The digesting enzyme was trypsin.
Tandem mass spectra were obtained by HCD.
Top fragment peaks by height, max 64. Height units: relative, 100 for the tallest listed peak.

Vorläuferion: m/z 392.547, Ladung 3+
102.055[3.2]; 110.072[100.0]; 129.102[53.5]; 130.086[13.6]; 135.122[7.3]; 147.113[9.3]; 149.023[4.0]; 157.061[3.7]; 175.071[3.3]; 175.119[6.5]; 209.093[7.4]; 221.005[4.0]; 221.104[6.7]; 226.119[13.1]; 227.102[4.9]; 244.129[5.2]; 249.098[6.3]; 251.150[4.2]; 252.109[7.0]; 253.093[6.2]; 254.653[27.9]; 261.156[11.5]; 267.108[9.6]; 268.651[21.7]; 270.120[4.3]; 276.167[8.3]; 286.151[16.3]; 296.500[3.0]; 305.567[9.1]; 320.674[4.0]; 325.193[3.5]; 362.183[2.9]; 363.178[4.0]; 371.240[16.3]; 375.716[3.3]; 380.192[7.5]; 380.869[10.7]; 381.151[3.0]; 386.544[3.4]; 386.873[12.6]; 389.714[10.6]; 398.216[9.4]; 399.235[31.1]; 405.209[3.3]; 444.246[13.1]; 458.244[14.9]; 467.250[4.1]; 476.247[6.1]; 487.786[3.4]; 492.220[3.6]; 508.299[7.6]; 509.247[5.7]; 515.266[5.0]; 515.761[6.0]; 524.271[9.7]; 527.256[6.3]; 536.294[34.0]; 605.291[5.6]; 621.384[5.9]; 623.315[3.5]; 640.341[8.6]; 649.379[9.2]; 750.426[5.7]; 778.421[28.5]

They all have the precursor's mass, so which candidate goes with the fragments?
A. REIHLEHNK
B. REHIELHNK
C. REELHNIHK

A. For the b and y ions, the match counts are 16 for A, 12 for B and 3 for C.

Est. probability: 99%
Fragment assignments: 102.055 immonium E, 110.072 immonium H, 129.102 y_1-H2O, 130.086 y_1-NH3, 147.113 y_1, 244.129 y_2-NH3, 249.098 int(EH-H2O), 251.150 int(IH), 252.109 int(HN), 261.156 y_2, 267.108 int(EH), 268.651 b_4++, 286.151 b_2, 320.674 y_5++, 325.193 b_5++, 362.183 int(EIH-H2O), 371.240 a_3, 380.192 int(EIH), 381.151 int(EHN), 386.544 precursor-H2O+++, 386.873 precursor-NH3+++, 389.714 b_6++, 398.216 y_3, 399.235 b_3, 458.244 b_7++, 508.299 a_4, 509.247 y_4-H2O, 515.266 b_8++, 527.256 y_4, 536.294 b_4, 621.384 a_5, 623.315 y_5-NH3, 640.341 y_5, 649.379 b_5, 750.426 a_6, 778.421 b_6